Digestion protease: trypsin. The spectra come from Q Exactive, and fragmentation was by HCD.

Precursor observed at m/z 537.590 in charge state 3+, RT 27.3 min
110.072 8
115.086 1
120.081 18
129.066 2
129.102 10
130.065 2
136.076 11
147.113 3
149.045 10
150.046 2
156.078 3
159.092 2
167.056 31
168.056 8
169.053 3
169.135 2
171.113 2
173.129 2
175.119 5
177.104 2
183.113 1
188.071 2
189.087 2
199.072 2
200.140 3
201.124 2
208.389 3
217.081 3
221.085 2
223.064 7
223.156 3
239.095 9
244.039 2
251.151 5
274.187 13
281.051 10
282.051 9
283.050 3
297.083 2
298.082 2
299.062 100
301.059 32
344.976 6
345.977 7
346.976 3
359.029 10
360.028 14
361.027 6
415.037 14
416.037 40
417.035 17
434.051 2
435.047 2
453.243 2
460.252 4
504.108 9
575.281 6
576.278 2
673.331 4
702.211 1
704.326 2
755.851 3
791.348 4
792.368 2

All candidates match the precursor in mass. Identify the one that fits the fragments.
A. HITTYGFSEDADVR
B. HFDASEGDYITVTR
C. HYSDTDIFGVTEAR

A: HITTYGFSEDADVR. Looking at matched b and y ions, we get 9 for A, 1 for B and 1 for C.

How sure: 99%
Explained peaks: 120.081 F immonium | 274.187 y2 | 136.076 Y immonium | 110.072 H immonium | 575.281 y5 | 251.151 b2 | 175.119 y1 | 460.252 y4 | 673.331 b6 | 791.348 y7 | 223.156 a2 | 704.326 y6 | 453.243 b4